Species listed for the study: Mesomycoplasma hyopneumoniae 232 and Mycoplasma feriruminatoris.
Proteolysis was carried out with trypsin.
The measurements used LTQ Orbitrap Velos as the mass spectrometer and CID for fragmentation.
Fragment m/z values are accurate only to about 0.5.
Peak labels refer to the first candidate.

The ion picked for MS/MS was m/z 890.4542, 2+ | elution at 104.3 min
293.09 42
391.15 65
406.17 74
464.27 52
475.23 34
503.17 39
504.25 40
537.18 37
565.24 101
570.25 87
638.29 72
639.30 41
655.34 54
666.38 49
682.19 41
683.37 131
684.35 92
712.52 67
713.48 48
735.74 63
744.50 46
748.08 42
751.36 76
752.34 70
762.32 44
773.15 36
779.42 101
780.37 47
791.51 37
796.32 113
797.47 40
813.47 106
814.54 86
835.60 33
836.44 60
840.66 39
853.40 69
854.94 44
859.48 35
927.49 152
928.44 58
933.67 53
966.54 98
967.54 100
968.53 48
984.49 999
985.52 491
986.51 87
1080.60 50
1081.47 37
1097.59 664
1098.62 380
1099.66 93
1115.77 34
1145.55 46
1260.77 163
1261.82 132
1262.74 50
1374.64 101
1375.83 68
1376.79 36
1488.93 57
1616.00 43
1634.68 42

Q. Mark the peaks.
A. b2 at 293.09, b3 at 406.17, y4 at 464.27, b4-NH3 at 503.17, y5 at 565.24, a5 at 655.34, b5-NH3 at 666.38, b5 at 683.37, y6 at 712.52, y13++ at 744.50, b6-NH3 at 779.42, b6-NH3 13C at 780.37, b6 at 796.32, b6 13C at 797.47, y7 at 813.47, b7-NH3 at 836.44, b7 at 853.40, y8 at 927.49, y8 13C at 928.44, y9-H2O at 966.54, b8 or y9-NH3 at 967.54, y9 at 984.49, y9 13C at 985.52, y10-NH3 at 1080.60, y10-NH3 13C at 1081.47, y10 at 1097.59, y10 13C at 1098.62, y11 at 1260.77, y11 13C at 1261.82, y12 at 1374.64, y12 13C at 1375.83

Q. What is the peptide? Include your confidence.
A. {"YELNYLGNTFTGFLK": "very high"}

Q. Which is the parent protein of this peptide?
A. Uncharacterized protein (mhp565, Q5ZZZ2, Mesomycoplasma hyopneumoniae), residues 1164 to 1178.

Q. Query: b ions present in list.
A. b2, b3, b5, b6 and b7.